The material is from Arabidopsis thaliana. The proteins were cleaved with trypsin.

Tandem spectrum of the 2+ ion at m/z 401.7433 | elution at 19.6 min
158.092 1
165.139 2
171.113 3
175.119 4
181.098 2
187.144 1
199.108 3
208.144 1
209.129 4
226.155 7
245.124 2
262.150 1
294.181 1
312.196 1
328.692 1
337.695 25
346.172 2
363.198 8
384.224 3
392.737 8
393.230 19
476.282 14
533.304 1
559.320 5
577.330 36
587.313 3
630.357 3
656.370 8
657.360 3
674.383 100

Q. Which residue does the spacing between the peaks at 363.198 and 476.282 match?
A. A residue mass of 113.084, that of leucine or isoleucine (L/I), matches the observed gap of 113.084.

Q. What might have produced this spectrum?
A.
1. KPTITSR (prob. 99%)

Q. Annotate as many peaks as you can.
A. 158.092 = y1-NH3, 171.113 = internal PT-CO, 175.119 = y1, 181.098 = internal PT-H2O, 199.108 = internal PT, 208.144 = b2-H2O, 209.129 = b2-NH3, 226.155 = b2, 245.124 = y2-NH3, 262.150 = y2, 328.692 = y6-H2O++, 337.695 = y6++, 346.172 = y3-NH3, 363.198 = y3, 392.737 = precursor-H2O++, 393.230 = precursor-NH3++, 476.282 = y4, 559.320 = y5-H2O, 577.330 = y5, 656.370 = y6-H2O, 657.360 = y6-NH3, 674.383 = y6